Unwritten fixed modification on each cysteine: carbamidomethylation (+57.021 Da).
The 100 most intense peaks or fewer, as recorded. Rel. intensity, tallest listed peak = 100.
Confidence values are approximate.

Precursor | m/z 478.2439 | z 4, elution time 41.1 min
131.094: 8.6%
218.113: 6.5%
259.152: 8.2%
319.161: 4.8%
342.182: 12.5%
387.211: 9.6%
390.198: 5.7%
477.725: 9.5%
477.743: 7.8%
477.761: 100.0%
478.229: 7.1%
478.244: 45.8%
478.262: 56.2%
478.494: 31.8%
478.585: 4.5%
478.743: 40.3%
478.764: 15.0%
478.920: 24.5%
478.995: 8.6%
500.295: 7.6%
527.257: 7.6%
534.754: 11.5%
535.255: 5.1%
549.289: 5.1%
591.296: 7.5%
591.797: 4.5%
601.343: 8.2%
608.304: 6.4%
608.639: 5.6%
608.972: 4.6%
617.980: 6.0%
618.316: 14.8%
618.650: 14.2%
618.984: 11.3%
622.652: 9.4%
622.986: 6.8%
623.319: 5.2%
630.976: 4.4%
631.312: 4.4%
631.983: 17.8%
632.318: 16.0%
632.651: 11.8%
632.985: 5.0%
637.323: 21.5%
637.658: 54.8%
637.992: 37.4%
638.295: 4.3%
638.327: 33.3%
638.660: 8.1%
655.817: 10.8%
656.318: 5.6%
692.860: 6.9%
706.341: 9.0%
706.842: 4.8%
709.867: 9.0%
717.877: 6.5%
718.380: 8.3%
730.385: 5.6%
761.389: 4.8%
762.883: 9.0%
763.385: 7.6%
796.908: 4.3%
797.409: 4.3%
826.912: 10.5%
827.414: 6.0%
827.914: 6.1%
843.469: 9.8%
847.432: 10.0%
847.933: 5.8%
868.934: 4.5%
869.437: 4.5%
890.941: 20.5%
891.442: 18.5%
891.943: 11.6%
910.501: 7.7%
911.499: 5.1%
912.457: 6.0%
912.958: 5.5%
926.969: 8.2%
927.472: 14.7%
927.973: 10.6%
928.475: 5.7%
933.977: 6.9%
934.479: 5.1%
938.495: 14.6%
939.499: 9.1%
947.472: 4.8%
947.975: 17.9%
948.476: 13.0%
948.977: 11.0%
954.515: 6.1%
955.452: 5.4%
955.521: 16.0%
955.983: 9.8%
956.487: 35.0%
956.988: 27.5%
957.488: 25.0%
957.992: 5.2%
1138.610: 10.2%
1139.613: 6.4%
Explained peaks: z1 = 131.094, c2 = 218.113, z2 = 259.152, c3 = 319.161, c6++ = 342.182, z3 = 387.211, c4 = 390.198, parent++++ = 478.244, parent++++ isotope = 478.494, parent++++ 2nd isotope = 478.743, parent++++ 3rd isotope = 478.995, z4 = 500.295, c5 = 527.257, c9++ = 534.754, c9++ isotope = 535.255, c10++ = 591.296, c10++ isotope = 591.797, z5 = 601.343, z15+++ = 608.304, z15+++ isotope = 608.639, z15+++ 2nd isotope = 608.972, parent+++ = 637.323, c11++ = 655.817, c11++ isotope = 656.318, z11++ = 692.860, c12++ = 706.341, c12++ isotope = 706.842, z6 = 730.385, z12++ = 761.389, c13++ = 762.883, c13++ isotope = 763.385, z13++ = 796.908, z13++ isotope = 797.409, c14++ = 826.912, c14++ isotope = 827.414, c14++ 2nd isotope = 827.914, z7 = 843.469, z14++ = 847.432, z14++ isotope = 847.933, c15++ = 890.941, c15++ isotope = 891.442, c15++ 2nd isotope = 891.943
Peptide call: AETAHRCPQLETLQQK, confident
Modifications: only the fixed ones
Formula: C79H132N26O27S
Bonds covered: 13 of 15
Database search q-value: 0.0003
Protein: Huntingtin-associated protein 1 (Hap1, O35668)
Location: 258-273
Species: Mus musculus
Neutral mass: 1908.946 Da
Order taken from the database: C7-Q9

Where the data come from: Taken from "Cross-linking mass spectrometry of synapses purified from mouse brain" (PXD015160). The sample material stems from Mus musculus. Sample details: material: hippocampal synaptosomes; treatment: DSSO cross-linking. Cleaved with trypsin. Acquired on LTQ Orbitrap with ETD.